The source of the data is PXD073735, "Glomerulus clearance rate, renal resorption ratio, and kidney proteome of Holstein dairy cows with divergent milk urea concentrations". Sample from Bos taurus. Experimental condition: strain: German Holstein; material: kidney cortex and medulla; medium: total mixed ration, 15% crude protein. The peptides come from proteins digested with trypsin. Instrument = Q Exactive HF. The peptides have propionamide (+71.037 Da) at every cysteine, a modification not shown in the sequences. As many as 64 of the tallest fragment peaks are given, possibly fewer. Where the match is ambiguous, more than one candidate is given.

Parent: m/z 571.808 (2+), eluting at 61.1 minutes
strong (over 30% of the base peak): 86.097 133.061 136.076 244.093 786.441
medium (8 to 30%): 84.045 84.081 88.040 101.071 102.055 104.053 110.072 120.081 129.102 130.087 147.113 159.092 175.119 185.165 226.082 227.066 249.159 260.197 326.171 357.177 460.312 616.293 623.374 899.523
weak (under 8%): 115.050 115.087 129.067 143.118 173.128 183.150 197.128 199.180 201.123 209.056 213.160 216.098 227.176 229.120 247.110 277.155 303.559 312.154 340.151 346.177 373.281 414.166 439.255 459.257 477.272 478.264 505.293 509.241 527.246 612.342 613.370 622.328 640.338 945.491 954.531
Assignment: DQLYYSLLK
Assignment confidence: high
Mods: none | Calculated mass: 1141.6019 Da | Matched intensity: 66% | Bond coverage: 7 of 8 | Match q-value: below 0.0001 | Protein match: Leucine-rich PPR motif-containing protein, mitochondrial (LRPPRC, A0AAA9SR44) | Position in protein: 966-974
Peak labels: 84.045 (imm Q-NH3), 84.081 (imm K-NH3), 86.097 (imm L/I), 88.040 (a1), 101.071 (imm Q), 129.102 (y1-H2O), 130.087 (y1-NH3), 136.076 (imm Y), 147.113 (y1), 173.128 (internal-SL-CO), 199.180 (internal-LL-CO), 201.123 (internal-SL), 216.098 (a2), 226.082 (b2-H2O), 227.066 (b2-NH3), 227.176 (internal-LL), 244.093 (b2), 249.159 (internal-LY-CO), 260.197 (y2), 277.155 (internal-LY), 340.151 (b3-NH3), 357.177 (b3), 373.281 (y3), 414.166 (internal-YYS), 460.312 (y4), 477.272 (internal-YSLL), 505.293 (y8-H2O²⁺), 527.246 (internal-LYYS), 623.374 (y5), 786.441 (y6), 899.523 (y7)